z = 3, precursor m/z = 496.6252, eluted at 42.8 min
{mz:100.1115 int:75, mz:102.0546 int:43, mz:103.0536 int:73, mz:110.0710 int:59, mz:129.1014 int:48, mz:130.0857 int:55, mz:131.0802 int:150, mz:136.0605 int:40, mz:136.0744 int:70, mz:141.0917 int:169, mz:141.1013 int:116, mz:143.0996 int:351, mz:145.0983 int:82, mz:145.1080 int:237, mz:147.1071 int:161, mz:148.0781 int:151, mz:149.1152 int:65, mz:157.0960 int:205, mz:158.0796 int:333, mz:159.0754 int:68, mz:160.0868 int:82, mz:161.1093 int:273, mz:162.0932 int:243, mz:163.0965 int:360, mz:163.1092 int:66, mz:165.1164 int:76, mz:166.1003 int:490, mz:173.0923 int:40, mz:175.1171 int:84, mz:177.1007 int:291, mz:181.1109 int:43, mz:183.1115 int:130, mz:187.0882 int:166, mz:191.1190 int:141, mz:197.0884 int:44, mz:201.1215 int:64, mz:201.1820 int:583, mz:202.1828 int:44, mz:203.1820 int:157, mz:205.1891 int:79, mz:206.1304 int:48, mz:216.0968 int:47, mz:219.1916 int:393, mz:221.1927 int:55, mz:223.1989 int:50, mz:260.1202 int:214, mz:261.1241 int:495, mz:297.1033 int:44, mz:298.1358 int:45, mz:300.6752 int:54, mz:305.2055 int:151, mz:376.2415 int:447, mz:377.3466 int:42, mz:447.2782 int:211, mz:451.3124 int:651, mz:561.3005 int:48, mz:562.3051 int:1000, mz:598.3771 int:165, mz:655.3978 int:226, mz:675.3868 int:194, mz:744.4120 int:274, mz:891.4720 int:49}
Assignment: (+304.21)-AADLSAGFK(+304.21)
Assignment confidence: 99%
PTMs: an iTRAQ 8-plex tag on the N-terminus and an iTRAQ 8-plex tag on K9; Theoretical neutral mass: 1486.8605 Da; Precursor mass error: -4.5 ppm; Bond coverage: 7 of 8; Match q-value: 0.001; Precursor neutral mass: 1486.854 Da; Residues whose order the peaks leave open: S5-A6
Assigned peaks: 562.31: b3, 451.31: y1, 376.24: b1, 744.41: b5-H2O, 655.40: y3, 447.28: b2, 675.39: b4, 598.38: y2, 305.21: cleaved tag

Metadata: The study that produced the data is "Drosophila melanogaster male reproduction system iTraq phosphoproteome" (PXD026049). The sample was taken from Drosophila melanogaster. The study asks how Wolbachia (wMel) infection changes the phosphoproteome of the male reproductive system of Drosophila melanogaster, in relation to spermatogenesis. Male reproductive systems from Wolbachia-infected flies and uninfected (Wolbachia-free) flies were compared in three biological replicates each using iTRAQ labelling and phosphopeptide enrichment. Sample conditions: material: male reproductive system (testis, accessory gland, ejaculatory duct, ejaculatory bulb); extract: TiO2 phosphopeptide enrichment; mixed conditions: Wolbachia wMel-infected and uninfected males, 3 replicates each. The peptides result from digestion with trypsin. Peptides were fragmented with HCD and the spectra were recorded on Q Exactive HF.